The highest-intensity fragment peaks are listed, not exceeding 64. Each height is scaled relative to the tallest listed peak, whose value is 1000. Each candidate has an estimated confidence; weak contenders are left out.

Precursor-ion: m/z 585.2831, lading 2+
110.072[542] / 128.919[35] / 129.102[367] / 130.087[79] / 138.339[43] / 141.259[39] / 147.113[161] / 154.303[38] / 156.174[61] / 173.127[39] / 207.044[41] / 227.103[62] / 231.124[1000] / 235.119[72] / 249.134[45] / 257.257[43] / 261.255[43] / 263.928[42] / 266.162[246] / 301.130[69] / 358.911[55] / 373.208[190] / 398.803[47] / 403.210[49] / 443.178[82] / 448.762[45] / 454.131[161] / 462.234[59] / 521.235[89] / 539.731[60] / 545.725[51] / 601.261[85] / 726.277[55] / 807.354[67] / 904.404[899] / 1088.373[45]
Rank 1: KHPTEDWEK
Match probability: 99%
Modifications: none | Formula: C52H76N14O17 | Share of listed intensity explained: 53% | Backbone bonds with an ion: 5 of 8 | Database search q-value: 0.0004 | Order taken from the database: T4-D6, W7-E8
Explained peaks: 110.072: H immonium, 129.102: y1-H2O, 130.087: y1-NH3, 147.113: y1, 235.119: HP internal, 249.134: b2-NH3, 266.162: b2, 443.178: PTED internal, 462.234: y3, 521.235: y8^2, 807.354: y6, 904.404: y7

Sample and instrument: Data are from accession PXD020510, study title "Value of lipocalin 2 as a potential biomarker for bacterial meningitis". Sample organism: Homo sapiens. Recorded for this sample: material: cerebrospinal fluid. Peptides were produced with trypsin as the protease. The mass spectrometer was Q Exactive HF.